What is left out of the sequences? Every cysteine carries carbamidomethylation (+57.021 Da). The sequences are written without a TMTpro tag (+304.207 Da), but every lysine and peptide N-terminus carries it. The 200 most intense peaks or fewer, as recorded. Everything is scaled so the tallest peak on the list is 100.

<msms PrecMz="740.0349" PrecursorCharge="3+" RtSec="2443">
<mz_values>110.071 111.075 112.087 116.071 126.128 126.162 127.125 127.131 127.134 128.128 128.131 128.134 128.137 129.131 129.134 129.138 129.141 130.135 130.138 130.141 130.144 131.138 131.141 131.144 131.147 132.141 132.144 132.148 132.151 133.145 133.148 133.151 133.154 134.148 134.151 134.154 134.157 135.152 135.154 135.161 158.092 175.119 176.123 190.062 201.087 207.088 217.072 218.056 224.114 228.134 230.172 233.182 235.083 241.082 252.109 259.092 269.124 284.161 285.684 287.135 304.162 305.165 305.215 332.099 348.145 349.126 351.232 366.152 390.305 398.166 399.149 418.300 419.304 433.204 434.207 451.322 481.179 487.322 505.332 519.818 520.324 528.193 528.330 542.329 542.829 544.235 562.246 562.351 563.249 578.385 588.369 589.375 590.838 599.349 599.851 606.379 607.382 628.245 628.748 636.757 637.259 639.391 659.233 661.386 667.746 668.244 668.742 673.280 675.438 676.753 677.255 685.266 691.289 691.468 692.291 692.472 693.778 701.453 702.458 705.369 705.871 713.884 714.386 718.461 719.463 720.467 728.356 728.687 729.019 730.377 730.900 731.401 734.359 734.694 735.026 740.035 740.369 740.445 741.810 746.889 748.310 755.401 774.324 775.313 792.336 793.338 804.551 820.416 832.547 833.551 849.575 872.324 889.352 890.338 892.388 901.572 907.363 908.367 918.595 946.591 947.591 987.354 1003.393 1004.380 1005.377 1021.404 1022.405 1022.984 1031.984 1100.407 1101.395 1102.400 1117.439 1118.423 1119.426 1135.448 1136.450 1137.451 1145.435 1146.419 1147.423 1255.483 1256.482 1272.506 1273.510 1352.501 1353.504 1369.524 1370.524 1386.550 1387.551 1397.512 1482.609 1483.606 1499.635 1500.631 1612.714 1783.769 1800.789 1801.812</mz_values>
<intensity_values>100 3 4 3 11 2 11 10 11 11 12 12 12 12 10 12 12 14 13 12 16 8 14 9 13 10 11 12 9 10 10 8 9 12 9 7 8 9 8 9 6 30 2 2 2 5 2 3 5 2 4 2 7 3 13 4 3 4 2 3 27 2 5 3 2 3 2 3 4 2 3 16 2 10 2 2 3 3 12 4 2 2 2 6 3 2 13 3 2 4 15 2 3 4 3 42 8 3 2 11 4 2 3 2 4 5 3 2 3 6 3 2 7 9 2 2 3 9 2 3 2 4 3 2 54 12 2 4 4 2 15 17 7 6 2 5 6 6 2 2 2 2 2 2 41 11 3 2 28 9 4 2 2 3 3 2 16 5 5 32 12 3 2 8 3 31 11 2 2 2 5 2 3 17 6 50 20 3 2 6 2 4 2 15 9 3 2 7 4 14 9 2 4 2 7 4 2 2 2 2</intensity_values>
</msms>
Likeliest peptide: LSTLLNHNNDTEEEER 99%
Modified residues: only the fixed ones | Formula: C85[13C]7H149N25[15N]2O36 | Calculated mass: 2217.0834 Da | Precursor mass error: -0.2 ppm | Source protein: Nipped-B-like protein (NIPBL, Q6KC79) | Location: 1279-1294 | Species: Homo sapiens | Residues the ladder does not order: none
Peak labels: imm(H) = 110.071 | imm(H) iso1 = 111.075 | imm(R-17) = 112.087 | tag reporter = 126.128 | tag reporter = 127.125 | tag reporter = 127.131 | tag reporter = 127.134 | tag reporter = 128.128 | tag reporter = 128.131 | tag reporter = 128.134 | tag reporter = 128.137 | tag reporter = 129.131 | tag reporter = 129.134 | tag reporter = 129.138 | tag reporter = 129.141 | tag reporter = 130.135 | tag reporter = 130.138 | tag reporter = 130.141 | tag reporter = 130.144 | tag reporter = 131.138 | tag reporter = 131.141 | tag reporter = 131.144 | tag reporter = 131.147 | tag reporter = 132.141 | tag reporter = 132.144 | tag reporter = 132.148 | tag reporter = 132.151 | tag reporter = 133.145 | tag reporter = 133.148 | tag reporter = 133.151 | tag reporter = 133.154 | tag reporter = 134.148 | tag reporter = 134.151 | tag reporter = 134.154 | tag reporter = 134.157 | tag reporter = 135.152 | tag reporter = 135.154 | tag reporter = 135.161 | y1-17 = 158.092 | y1 = 175.119 | y1 iso1 = 176.123 | int. NH-28 = 224.114 | int. LN = 228.134 | int. EE-18 = 241.082 | int. NH = 252.109 | int. EE = 259.092 | y2-17 = 287.135 | y2 = 304.162 | y2 iso1 = 305.165 | intact tag = 305.215 | int. NHN = 366.152 | a1 = 390.305 | b1 = 418.300 | b1 iso1 = 419.304 | y3 = 433.204 | y3 iso1 = 434.207 | int. HNND = 481.179 | b2-18 = 487.322 | b2 = 505.332 | b7(2+) = 542.329 | b7(2+) iso1 = 542.829 | y4-18 = 544.235 | y4 = 562.246 | y4 iso1 = 563.249 | a3 = 578.385 | b3-18 = 588.369 | b3-18 iso1 = 589.375 | b8-17(2+) = 590.838 | b8(2+) = 599.349 | b8(2+) iso1 = 599.851 | b3 = 606.379 | b3 iso1 = 607.382 | y10-17(2+) = 628.245 | y10-17(2+) iso1 = 628.748 | y10(2+) = 636.757 | y10(2+) iso1 = 637.259 | y5-18 = 673.280 | y11-17(2+) = 685.266 | y5 = 691.289 | a4 = 691.468 | y5 iso1 = 692.291 | a4 iso1 = 692.472 | y11(2+) = 693.778 | b4-18 = 701.453 | b4-18 iso1 = 702.458 | b10-17(2+) = 705.369 | b10-17(2+) iso1 = 705.871 | b10(2+) = 713.884 | b10(2+) iso1 = 714.386 | b4 = 719.463 | b4 iso1 = 720.467 | precursor-17(3+) = 734.359 | precursor-17(3+) iso1 = 734.694 | precursor-17(3+) iso2 = 735.026 | precursor(3+) = 740.035 | precursor(3+) iso1 = 740.369 | y12-17(2+) = 741.810 | b11-18(2+) = 755.401 | y6-18 = 774.324 | y6-17 = 775.313 | y6 = 792.336 | y6 iso1 = 793.338 | a5 = 804.551 | b12-17(2+) = 820.416 | b5 = 832.547 | b5 iso1 = 833.551 | y7-18 = 889.352 | y7-17 = 890.338 | y15-17(2+) = 892.388 | y7 = 907.363 | y7 iso1 = 908.367 | a6 = 918.595 | b6 = 946.591 | b6 iso1 = 947.591 | y8-18 = 1003.393 | y8-17 = 1004.380 | y8-17 iso1 = 1005.377 | y8 = 1021.404 | y8 iso1 = 1022.405 | y9-18 = 1117.439 | y9-17 = 1118.423 | y9-17 iso1 = 1119.426 | y9 = 1135.448 | y9 iso1 = 1136.450 | y9 iso2 = 1137.451 | y10-17 = 1255.483 | y10-17 iso1 = 1256.482 | y10 = 1272.506 | y10 iso1 = 1273.510 | y11-17 = 1369.524 | y11-17 iso1 = 1370.524 | y11 = 1386.550 | y11 iso1 = 1387.551 | y12-17 = 1482.609 | y12-17 iso1 = 1483.606 | y12 = 1499.635 | y12 iso1 = 1500.631 | y13 = 1612.714 | y15-17 = 1783.769 | y15 = 1800.789

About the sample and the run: The biological material was derived from Homo sapiens. Experimental condition: material: cells. The protease used was trypsin. Fragmentation by HCD.